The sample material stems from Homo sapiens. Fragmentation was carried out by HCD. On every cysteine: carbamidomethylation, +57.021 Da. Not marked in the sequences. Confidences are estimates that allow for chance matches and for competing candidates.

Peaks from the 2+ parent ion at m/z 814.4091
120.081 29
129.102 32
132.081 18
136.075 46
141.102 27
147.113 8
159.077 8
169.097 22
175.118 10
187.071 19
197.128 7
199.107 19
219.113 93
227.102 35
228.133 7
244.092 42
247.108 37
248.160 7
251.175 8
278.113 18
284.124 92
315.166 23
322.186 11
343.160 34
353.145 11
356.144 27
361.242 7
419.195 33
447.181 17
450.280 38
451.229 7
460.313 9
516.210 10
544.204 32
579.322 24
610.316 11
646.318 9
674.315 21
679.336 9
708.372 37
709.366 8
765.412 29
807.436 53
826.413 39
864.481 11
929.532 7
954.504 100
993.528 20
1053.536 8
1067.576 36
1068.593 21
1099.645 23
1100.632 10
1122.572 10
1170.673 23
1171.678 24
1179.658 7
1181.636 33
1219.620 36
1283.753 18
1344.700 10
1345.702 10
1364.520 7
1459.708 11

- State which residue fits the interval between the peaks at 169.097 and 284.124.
  The two peaks differ by 115.027; this matches aspartate (D), residue mass 115.027.

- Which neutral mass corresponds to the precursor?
  1626.804 Da, where the mass equals 2 times (m/z − 1.00728).

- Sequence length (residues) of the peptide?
  13 residues in total.

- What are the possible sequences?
  PADYNLFVEEFRK (99%)

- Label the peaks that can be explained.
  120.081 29 imm F
129.102 32 y1-H2O
132.081 18 unassigned
136.075 46 imm Y
141.102 27 a2
147.113 8 y1
159.077 8 internal-AD-CO
169.097 22 b2
175.118 10 unassigned
187.071 19 internal-AD
197.128 7 unassigned
199.107 19 unassigned
219.113 93 unassigned
227.102 35 unassigned
228.133 7 internal-NL
244.092 42 unassigned
247.108 37 unassigned
248.160 7 unassigned
251.175 8 unassigned
278.113 18 internal-YN
284.124 92 b3
315.166 23 unassigned
322.186 11 unassigned
343.160 34 unassigned
353.145 11 unassigned
356.144 27 unassigned
361.242 7 unassigned
419.195 33 a4
447.181 17 b4
450.280 38 y3
451.229 7 unassigned
460.313 9 unassigned
516.210 10 unassigned
544.204 32 b5-NH3
579.322 24 y4
610.316 11 unassigned
646.318 9 a6
674.315 21 b6
679.336 9 unassigned
708.372 37 y5
709.366 8 unassigned
765.412 29 unassigned
807.436 53 y6
826.413 39 unassigned
864.481 11 unassigned
929.532 7 unassigned
954.504 100 y7
993.528 20 unassigned
1053.536 8 unassigned
1067.576 36 y8
1068.593 21 unassigned
1099.645 23 unassigned
1100.632 10 unassigned
1122.572 10 unassigned
1170.673 23 unassigned
1171.678 24 unassigned
1179.658 7 unassigned
1181.636 33 y9
1219.620 36 unassigned
1283.753 18 unassigned
1344.700 10 y10
1345.702 10 y10 M+1
1364.520 7 unassigned
1459.708 11 y11

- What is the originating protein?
  Polyglutamylase complex subunit TTLL1 (TTLL1, O95922), residues 117 to 129.

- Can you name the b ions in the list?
  b2, b3, b4 and b6.

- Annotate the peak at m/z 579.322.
  At m/z 579.322 the ion is y4, which denotes the last 4 residues (EFRK), charge 1+.

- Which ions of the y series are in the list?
  y1, y3, y4, y5, y6, y7, y8, y9, y10 and y11.